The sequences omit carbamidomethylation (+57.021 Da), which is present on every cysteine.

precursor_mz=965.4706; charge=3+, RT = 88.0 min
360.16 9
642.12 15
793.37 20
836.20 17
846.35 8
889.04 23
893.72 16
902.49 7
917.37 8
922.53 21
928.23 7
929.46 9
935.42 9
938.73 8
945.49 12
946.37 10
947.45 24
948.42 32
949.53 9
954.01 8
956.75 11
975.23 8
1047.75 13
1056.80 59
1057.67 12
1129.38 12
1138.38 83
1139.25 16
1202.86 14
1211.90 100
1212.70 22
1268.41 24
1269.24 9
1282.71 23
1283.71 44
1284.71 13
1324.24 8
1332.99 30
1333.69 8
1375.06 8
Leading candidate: TEEIFYYYDTNTGKEGKLDIVMHK
Certainty: 90%
Modified residues: none
Formula: C131H196N30O42S
Explained intensity: 54%
Backbone bonds with an ion: 10 of 23
Precursor neutral mass: 2893.390 Da
Residues the ladder does not order: T1-E2, T10-G16, K17-H23
Fragment annotation:
- 836.20: y15(2+)
- 893.72: y16(2+)
- 975.23: y17(2+)
- 1056.80: y18(2+)
- 1138.38: y19(2+)
- 1211.90: y20(2+)
- 1268.41: y21(2+)
- 1332.99: y22(2+)
- 889.04: y22(3+)
- 360.16: b3
- 956.75: b16(2+)
- 1375.06: b23(2+)
- 1047.75: y18-H2O(2+)
- 947.45: b16-H2O(2+)

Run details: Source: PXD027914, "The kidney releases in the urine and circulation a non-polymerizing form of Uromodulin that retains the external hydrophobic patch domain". The sample was taken from Homo sapiens. Recorded for this sample: method: Orbitrap Fusion Lumos, trypsin digest, CID. Proteolysis was carried out with trypsin. The spectra were recorded with CID fragmentation. Expect fragment mass errors of up to 0.5 m/z.